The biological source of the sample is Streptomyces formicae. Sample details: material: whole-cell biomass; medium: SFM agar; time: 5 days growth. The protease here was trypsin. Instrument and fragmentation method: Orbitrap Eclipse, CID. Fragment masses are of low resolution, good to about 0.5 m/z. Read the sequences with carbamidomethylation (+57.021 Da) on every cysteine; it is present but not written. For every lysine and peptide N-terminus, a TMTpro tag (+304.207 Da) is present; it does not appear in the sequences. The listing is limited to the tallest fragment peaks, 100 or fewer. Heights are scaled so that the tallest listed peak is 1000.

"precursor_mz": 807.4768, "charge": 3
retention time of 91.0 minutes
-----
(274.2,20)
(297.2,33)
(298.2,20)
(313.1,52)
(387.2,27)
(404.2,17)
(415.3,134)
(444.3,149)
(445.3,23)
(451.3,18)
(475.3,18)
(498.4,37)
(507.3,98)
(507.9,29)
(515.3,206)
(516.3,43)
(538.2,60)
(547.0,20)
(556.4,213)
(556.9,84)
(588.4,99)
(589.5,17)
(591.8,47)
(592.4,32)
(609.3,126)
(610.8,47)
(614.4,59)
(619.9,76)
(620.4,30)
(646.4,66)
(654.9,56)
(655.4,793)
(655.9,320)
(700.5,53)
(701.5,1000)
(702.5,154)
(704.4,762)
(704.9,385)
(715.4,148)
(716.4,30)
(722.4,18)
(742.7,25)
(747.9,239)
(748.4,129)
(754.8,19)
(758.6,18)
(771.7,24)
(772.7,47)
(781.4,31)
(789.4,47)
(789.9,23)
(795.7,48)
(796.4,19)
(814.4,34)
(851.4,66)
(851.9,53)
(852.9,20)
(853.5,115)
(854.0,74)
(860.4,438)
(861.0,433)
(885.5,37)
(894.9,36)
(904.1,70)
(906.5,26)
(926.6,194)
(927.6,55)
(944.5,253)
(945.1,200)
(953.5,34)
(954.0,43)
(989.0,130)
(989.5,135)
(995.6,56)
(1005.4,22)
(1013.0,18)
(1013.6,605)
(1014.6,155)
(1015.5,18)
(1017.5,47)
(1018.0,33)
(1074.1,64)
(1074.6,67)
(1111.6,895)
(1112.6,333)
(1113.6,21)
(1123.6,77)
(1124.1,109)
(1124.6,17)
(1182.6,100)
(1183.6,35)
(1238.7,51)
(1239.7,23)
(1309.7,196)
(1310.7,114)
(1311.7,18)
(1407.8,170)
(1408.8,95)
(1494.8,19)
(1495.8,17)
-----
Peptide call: VALLPQSPQAPEAVTVAGLVR
Est. probability: 99%
Precursor mass error: -1.6 ppm
Intensity explained: 68%
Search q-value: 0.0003
Source protein: ABC-type cobalamin/Fe3+-siderophores transport system, ATPase component (KY5_3420c, A0A291QA50)
Protein positions: 79-99
Taxon: Streptomyces formicae
Precursor neutral mass: 2419.409 Da
Residues the ladder does not order: P5-Q6, P8-Q9
Peak assignments:
* 274.2 = y2 +VR
* 387.2 = y3 +L
* 444.3 = y4 +G
* 515.3 = y5 +A
* 614.4 = y6 +V
* 715.4 = y7 +T
* 814.4 = y8 +V
* 885.5 = y9 +A
* 507.9 = y10^2 +E
* 1111.6 = y11 +P
* 556.4 = y11^2
* 1182.6 = y12 +A
* 591.8 = y12^2
* 1407.8 = y14 +PQ
* 1494.8 = y15 +S
* 747.9 = y15^2
* 860.4 = y17^2 +PQ
* 404.2 = b1 +V
* 475.3 = b2 +A
* 588.4 = b3 +L
* 701.5 = b4 +L
* 926.6 = b6 +PQ
* 1013.6 = b7 +S
* 1238.7 = b9 +PQ
* 1309.7 = b10 +A
* 655.4 = b10^2
* 853.5 = b14^2
* 904.1 = b15^2 +T
* 989.5 = b17^2 +VA
* 1017.5 = b18^2 +G
* 1124.1 = b20^2 +LV
* 995.6 = b7-18
* 646.4 = b10-18^2
* 944.5 = b16-18^2
* 704.4 = y14^2 or b11^2
* 445.3 = y4+i
* 516.3 = y5+i
* 589.5 = b3+i
* 702.5 = b4+i
* 716.4 = y7+i
* 927.6 = b6+i
* 1112.6 = y11+i
* 1183.6 = y12+i
* 1239.7 = b9+i
* 1408.8 = y14+i
* 1495.8 = y15+i